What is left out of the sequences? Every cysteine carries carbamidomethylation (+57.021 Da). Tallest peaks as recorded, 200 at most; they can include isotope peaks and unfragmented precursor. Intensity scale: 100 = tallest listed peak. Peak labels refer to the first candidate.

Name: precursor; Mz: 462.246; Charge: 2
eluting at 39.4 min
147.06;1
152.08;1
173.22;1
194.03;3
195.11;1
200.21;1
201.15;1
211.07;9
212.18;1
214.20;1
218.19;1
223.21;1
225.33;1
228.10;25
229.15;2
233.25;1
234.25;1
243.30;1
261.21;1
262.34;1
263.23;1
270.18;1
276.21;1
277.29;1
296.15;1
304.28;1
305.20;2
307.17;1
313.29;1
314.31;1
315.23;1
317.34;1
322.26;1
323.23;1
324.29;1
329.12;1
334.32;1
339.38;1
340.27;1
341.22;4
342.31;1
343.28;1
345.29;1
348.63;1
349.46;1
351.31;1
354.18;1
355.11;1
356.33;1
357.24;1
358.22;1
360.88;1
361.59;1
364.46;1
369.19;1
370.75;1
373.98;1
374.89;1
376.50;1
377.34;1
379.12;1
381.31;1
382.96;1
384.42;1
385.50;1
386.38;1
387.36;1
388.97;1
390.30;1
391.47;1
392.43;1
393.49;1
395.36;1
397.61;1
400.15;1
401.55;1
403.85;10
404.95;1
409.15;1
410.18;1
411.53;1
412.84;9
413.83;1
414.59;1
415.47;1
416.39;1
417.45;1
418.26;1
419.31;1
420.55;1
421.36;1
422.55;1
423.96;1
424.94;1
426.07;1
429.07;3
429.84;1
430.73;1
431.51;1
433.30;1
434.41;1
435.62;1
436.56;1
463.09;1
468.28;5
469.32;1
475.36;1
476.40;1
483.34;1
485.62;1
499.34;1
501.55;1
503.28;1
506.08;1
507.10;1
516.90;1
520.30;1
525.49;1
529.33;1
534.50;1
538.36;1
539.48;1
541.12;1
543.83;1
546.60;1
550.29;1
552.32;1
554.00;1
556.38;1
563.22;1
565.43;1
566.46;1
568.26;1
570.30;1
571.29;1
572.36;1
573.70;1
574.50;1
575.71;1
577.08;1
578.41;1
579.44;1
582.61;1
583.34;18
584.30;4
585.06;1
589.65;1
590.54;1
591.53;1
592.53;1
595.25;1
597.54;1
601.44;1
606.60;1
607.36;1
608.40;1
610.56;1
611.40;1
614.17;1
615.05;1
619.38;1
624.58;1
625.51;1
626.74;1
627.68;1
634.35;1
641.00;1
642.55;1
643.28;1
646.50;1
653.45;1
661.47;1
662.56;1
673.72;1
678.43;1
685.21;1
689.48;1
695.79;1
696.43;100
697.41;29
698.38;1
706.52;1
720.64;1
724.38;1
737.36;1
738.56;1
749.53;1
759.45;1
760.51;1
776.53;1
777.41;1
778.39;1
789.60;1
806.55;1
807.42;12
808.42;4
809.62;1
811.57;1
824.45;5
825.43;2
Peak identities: 468.28 y4 | 583.34 y5 +D | 696.43 y6 +L | 824.45 y7 +Q | 412.84 y7++ | 228.10 b2 +VQ | 341.22 b3 +L | 807.42 y7-NH3 | 403.85 y7-H2O++ | 211.07 b2-NH3 | 469.32 y4 isotope | 584.30 y5 isotope | 697.41 y6 isotope | 808.42 y7-NH3 isotope | 825.43 y7 isotope
Likeliest peptide: VQLDYSAK [0.99]
Formula: C41H66N10O14
Monoisotopic mass: 922.4760 Da
Bond coverage: 4 of 7
Protein: PB1 domain-containing protein (mhp683, Q5ZZM4)
Precursor neutral mass: 922.477 Da
Residues whose order the peaks leave open: Y5-K8

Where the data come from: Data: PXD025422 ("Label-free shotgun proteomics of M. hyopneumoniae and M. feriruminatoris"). Organisms in this study: Mesomycoplasma hyopneumoniae 232 and Mycoplasma feriruminatoris. Sample conditions: strain: 232; material: cells; medium: Hayflick medium without glucose with 0.5% sodium pyruvate; time: 48 h growth. Protease: trypsin. Instrument = LTQ Orbitrap Velos; fragmentation = CID. MS2 resolution: low (0.5 m/z tolerance).